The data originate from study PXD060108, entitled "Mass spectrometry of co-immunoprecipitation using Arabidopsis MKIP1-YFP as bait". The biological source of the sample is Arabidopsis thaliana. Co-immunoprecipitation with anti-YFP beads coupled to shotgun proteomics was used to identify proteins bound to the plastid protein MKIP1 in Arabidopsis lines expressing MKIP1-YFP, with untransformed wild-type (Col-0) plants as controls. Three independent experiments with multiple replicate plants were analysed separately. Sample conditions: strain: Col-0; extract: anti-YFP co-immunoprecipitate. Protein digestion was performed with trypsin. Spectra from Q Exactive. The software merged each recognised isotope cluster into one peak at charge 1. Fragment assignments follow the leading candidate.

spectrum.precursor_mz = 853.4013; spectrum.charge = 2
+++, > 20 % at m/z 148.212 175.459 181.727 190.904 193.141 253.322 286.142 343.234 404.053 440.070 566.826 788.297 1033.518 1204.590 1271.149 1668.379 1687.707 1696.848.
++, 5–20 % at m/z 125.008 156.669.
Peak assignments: y3 at 343.234, y9 at 1033.518, y11 at 1204.590, b3 at 286.142
First choice: GLDESGNGFLDEEPVK, 90%
Mods: none
Molecular formula: C73H112N18O29
Matched intensity: 29%
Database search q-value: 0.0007
Observed mass: 1704.788 Da